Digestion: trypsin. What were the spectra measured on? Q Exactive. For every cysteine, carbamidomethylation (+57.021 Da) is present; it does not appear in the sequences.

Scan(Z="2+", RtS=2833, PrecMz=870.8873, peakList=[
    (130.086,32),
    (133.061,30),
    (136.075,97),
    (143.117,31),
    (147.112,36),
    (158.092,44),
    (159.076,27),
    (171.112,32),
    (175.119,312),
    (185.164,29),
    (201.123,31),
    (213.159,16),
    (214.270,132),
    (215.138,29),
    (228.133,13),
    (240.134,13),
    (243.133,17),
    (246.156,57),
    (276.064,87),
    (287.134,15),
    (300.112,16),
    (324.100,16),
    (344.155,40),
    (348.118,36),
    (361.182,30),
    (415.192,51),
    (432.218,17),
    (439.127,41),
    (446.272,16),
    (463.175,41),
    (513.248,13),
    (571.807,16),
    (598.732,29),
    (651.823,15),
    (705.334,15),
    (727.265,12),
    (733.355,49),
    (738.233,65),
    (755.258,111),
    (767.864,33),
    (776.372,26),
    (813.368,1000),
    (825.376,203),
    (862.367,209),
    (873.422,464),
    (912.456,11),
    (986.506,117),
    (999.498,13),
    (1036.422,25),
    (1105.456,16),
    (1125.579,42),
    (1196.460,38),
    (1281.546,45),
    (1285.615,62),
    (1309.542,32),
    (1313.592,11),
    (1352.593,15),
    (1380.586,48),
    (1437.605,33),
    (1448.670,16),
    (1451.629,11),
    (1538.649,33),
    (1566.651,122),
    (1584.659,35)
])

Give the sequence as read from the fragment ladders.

Precursor record: m/z 870.8873 | charge 2+ | neutral mass 1739.760 Da.

y series from the C-terminal end, starting value H2O + H+ (19.018):
y1 175.119: +156.101 = R
y ion 361.182: +186.063 = tentatively W, or A + D, or E + G, order unknown
y ion 432.218: +71.036 = A
y ion 705.334: +273.116 = tentatively C(+57.02) + L/I, or S + W, order unknown
y ion 776.372: +71.038 = A
y ion 873.422: +97.050 = P
y ion 986.506: +113.084 = L/I
Delta (MH+ - last y): 754.26 = a gap, not read here

b ladder, read from the N-terminal end, beginning with a proton (1.007):
b2 276.064: +275.057 = tentatively C(+57.02) + D, order unknown
b3 439.127: +163.063 = Y
b5 755.258: +316.131 = tentatively C(+57.02) + R, order unknown
b ion 1036.422: +281.164 = a gap, not read here
b ion 1196.460: +160.038 = C(+57.02)
b ion 1309.542: +113.082 = L/I
b ion 1380.586: +71.044 = A
b ion 1437.605: +57.019 = G
b ion 1566.651: +129.046 = E
Gap between the last b ion and the whole peptide (MH+, less water): 156.11 = R

Together the steps give <gap 275.057>Y<gap 316.131>LPACLAGER, with each open stretch written as its mass. Leu and Ile weigh the same, so both are written L.

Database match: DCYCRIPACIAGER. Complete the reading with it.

Gap 275.057 -> DC[+57.0215] (275.058)
Gap 316.131 -> C[+57.0215]R (316.132)
Peptide mass: 1739.754 Da (calculated).

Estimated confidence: 99%
Assigned peaks:
175.119,y1 +R
361.182,y3 +GE
432.218,y4 +A
705.334,y6 +CI
776.372,y7 +A
873.422,y8 +P
986.506,y9 +I
571.807,y10^2+ +R
651.823,y11^2+ +C
733.355,y12^2+ +Y
813.368,y13^2+ +C
276.064,b2 +DC
439.127,b3 +Y
755.258,b5 +CR
1036.422,b8 +IPA
1196.460,b9 +C
598.732,b9^2+
1309.542,b10 +I
1380.586,b11 +A
1437.605,b12 +G
1566.651,b13 +E
158.092,y1-NH3
287.134,y2-NH3
344.155,y3-NH3
415.192,y4-NH3
1125.579,y10-NH3
1285.615,y11-NH3
1448.670,y12-NH3
738.233,b5-NH3
727.265,a5
1281.546,a10
1352.593,a11
1538.649,a13
862.367,parent-NH3^2+
324.100,int. CY
513.248,int. PACIA
136.075,Y immonium